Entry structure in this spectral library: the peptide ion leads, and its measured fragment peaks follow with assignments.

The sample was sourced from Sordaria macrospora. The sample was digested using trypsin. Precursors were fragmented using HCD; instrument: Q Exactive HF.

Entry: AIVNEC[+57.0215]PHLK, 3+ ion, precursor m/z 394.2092
86.097 100 <immonium L/I>
157.134 87 <a_2>
494.309 25 <y_4>
235.120 23 <int. PH>
185.129 16 <b_2>
397.256 13 <y_3>
897.433 11 <y_7>
654.344 10 <y_5>
147.113 10 <y_1>
214.120 9 <int. VN>
260.197 9 <y_2>
783.382 8 <y_6>
251.150 8 <int. HL>
207.125 8 <int. PH-CO>
169.098 8
84.082 8 <immonium K-NH3>
129.103 7 <y_1-H2O>
130.087 7 <y_1-NH3>
120.081 6
136.077 5
110.072 5 <immonium H>
765.367 5 <y_6-H2O>
216.099 3 <int. NE-CO>
185.166 3
88.040 3
222.906 3
133.044 3 <immonium C(cam)>
624.323 3
348.204 3 <int. PHL>
880.396 3 <y_7-NH3>
102.056 2 <immonium E>
197.093 2
305.092 2
84.045 2 <immonium E-H2O>
377.267 2
908.392 2
506.178 2
638.233 2
244.094 2 <int. NE>
87.056 2 <immonium N>
793.355 2
223.155 2 <int. HL-CO>
166.062 2
226.083 2 <int. NE-H2O>
186.124 2 <int. VN-CO>
734.287 2
326.136 2
508.230 2
390.211 2
98.757 2
446.551 1
169.133 1
158.818 1
755.780 1
343.162 1 <int. VNE>
114.092 1
Reliability: secure

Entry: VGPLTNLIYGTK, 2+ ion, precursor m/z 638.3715
909.508 100 <y_8>
183.150 95 <int. PL-CO>
468.246 71 <y_4>
155.082 53 <int. GP>
808.458 44 <y_7>
305.182 43 <y_3>
1022.591 39 <y_9>
129.103 34 <a_2>
211.145 30 <int. PL>
127.087 29 <int. GP-CO>
147.113 25 <y_1>
581.332 24 <y_5>
329.183 23 <int. LTN>
254.151 21 <b_3>
120.081 19
268.165 18 <int. GPL>
136.076 18 <immonium Y>
694.414 16 <y_6>
133.061 15
216.098 15 <int. TN>
130.087 8 <y_1-NH3>
339.240 8
248.162 8 <y_2>
1177.656 8
442.267 8 <int. LTNL>
1176.653 7
341.219 7 <int. NLI>
294.184 6 <int. PLT-H2O>
312.194 6 <int. PLT>
539.318 6 <int. PLTNL>
240.171 6
1119.643 6 <y_10>
393.218 5
351.204 5
249.159 5
228.134 5 <int. NL>
1004.584 5 <y_9-H2O>
891.489 5 <y_8-H2O>
305.080 5
809.450 5
110.072 4
841.488 4
170.136 4
854.471 4
148.114 4
551.323 4 <y_10-H2O++>
640.408 3
422.132 3
117.563 3
Reliability: secure

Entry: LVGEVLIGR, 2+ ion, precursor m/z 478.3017
185.165 100 <a_2>
86.097 93 <immonium L/I>
743.443 73 <y_7>
72.082 37 <immonium V>
557.376 21 <y_5>
213.160 20 <b_2>
458.311 16 <y_4>
70.066 15
286.141 14 <int. VGE>
175.119 11 <y_1>
399.224 9 <b_4>
84.082 8
842.503 8 <y_8>
345.225 7 <y_3>
136.076 7
232.141 7 <y_2>
129.102 6 <int. VG-CO>
173.129 6
230.114 6
182.082 4
328.199 4 <y_3-NH3>
222.808 3
185.146 3
187.072 3 <int. GE>
110.072 3
157.098 3 <int. VG>
686.417 3 <y_6>
120.081 3
305.078 2
159.092 2
81.286 2
72.086 2
269.113 2
371.229 2 <a_4>
82.602 2
147.113 2
219.689 2
270.184 2 <b_3>
84.045 2 <immonium E-H2O>
159.078 2 <int. GE-CO>
82.607 2
682.073 2
788.791 1
128.782 1
Reliability: secure